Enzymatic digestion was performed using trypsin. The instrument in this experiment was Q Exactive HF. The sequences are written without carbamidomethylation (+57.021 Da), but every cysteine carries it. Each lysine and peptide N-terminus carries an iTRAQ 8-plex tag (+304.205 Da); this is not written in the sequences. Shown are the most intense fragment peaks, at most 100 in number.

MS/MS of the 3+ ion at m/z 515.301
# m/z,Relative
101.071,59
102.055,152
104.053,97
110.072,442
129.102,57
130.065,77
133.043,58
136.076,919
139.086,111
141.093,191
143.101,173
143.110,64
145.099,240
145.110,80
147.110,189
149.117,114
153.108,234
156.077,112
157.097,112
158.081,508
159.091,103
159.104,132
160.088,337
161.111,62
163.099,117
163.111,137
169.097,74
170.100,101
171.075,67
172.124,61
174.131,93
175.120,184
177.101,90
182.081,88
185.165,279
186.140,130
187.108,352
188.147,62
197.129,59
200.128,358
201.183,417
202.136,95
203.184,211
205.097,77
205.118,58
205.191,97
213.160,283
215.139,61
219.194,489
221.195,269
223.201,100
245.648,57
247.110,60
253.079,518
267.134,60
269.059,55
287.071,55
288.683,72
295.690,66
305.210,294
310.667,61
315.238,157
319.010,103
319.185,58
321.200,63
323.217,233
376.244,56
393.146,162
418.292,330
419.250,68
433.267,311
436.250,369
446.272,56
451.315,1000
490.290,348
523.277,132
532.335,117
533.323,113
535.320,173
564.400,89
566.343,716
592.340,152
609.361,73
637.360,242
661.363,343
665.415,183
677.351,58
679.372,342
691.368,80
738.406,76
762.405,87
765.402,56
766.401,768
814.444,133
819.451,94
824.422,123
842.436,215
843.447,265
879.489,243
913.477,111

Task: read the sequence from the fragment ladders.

The neutral mass is 1542.881 Da for the 3+ precursor at m/z 515.301.

For the y series, read from the C-terminus and start from water plus a proton (19.018):
y1 451.315: +432.297 = K(+304.21)
y2 566.343: +115.028 = D
y3 665.415: +99.072 = V
End of the y ladder to MH+: 878.47 = a gap that this step does not resolve

The b-ion series, read from the N-terminus, with a start of 1.007 (one proton):
b1 433.267: +432.260 = Q with the terminal +304.21
b2 490.290: +57.023 = G
b3 637.360: +147.070 = F
b4 766.401: +129.041 = E
b5 879.489: +113.088 = L/I
From the last b ion up to MH+ less water: 646.39 = a gap that this step does not resolve

The sequence assigned to this spectrum is QGFELVDK, and its computed mass is 1542.887 Da. Note that the steps do not separate L from I.

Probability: 99%
Explained peaks: 451.315 y1 +K | 566.343 y2 +D | 665.415 y3 +V | 433.267 b1 +Q | 490.290 b2 +G | 637.360 b3 +F | 766.401 b4 +E | 879.489 b5 +L | 609.361 a3 | 738.406 a4 | 101.071 Q immonium | 102.055 E immonium | 305.210 whole tag